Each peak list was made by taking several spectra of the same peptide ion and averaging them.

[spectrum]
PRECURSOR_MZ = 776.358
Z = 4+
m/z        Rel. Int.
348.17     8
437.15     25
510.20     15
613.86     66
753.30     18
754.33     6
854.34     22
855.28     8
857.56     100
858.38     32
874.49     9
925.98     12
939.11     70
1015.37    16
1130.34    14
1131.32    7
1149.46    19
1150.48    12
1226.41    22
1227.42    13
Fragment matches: 510.20: y4, 753.30: y6, 854.34: y7, 1226.41: y10, 613.86: y10(2+), 1015.37: y18(2+), 437.15: b4, 874.49: b8, 857.56: b17(2+), 939.11: b18(2+), 348.17: b3-18, 754.33: y6+i, 855.28: y7+i, 1227.42: y10+i
What it could be:
- IDHAKPLVISHN[+0.9840]GASGDYPDC[+57.0215]TDQAYEK (very likely, 85%)
- IDHAKPLVISHNGASGDYPDC[+57.0215]TDQ[+0.9840]AYEK (long shot, 5%)
PTMs: deamidation on N12 and carbamidomethylation on C21; Molecular formula: C133H200N36O48S; Matched intensity: 81%; Order not fixed by the main ion series: I1-A4, K5-V8, I9-S10, H11-D17, P19-C21, D23-Q24, A25-K28

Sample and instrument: The material is from Zea mays. These are HCD spectra. Fragment m/z values are accurate only to about 0.5.